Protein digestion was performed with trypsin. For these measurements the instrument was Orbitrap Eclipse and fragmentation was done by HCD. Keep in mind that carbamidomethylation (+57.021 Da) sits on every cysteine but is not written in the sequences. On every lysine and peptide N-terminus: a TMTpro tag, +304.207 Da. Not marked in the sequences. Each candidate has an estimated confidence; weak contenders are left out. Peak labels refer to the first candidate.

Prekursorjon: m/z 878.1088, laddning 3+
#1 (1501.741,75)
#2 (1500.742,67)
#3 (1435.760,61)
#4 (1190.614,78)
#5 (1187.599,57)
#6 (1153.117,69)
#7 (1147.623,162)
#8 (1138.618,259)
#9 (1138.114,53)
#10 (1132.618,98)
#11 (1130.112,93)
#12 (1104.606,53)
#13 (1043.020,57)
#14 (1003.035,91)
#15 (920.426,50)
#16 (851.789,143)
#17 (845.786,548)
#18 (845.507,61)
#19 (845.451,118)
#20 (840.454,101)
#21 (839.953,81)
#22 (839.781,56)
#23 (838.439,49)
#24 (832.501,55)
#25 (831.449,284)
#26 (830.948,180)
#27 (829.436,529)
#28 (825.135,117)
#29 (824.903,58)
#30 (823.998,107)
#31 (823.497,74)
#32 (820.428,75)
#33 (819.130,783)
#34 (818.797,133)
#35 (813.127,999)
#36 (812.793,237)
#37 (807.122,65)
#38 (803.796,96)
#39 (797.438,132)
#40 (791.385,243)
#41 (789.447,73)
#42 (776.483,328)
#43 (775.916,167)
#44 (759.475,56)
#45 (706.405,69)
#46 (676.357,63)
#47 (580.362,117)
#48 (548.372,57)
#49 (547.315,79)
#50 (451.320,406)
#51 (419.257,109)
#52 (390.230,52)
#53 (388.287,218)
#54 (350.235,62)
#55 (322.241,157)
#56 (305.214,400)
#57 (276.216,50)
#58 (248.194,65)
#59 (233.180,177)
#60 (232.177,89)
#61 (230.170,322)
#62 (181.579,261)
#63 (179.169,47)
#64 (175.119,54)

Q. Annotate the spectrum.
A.
- 451.320: y(1)
- 580.362: y(2)
- 776.483: y(4)
- 419.257: b(1)
- 547.315: b(2)
- 676.357: b(3)
- 791.385: b(4)
- 920.426: b(5)
- 845.507: y(5)-H3PO4
- 1435.760: b(7)-H3PO4
- 845.451: precursor-H3PO4^3+
- 305.214: cleaved tag

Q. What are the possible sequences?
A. NQEDEKT(ph)RS(ph)PVEK
Confidence in the match: near certain, 99%

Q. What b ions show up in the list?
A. b1, b2, b3, b4 and b5.

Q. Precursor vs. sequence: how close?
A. Referenced to the computed m/z of 878.1115, the error is -3.1 ppm.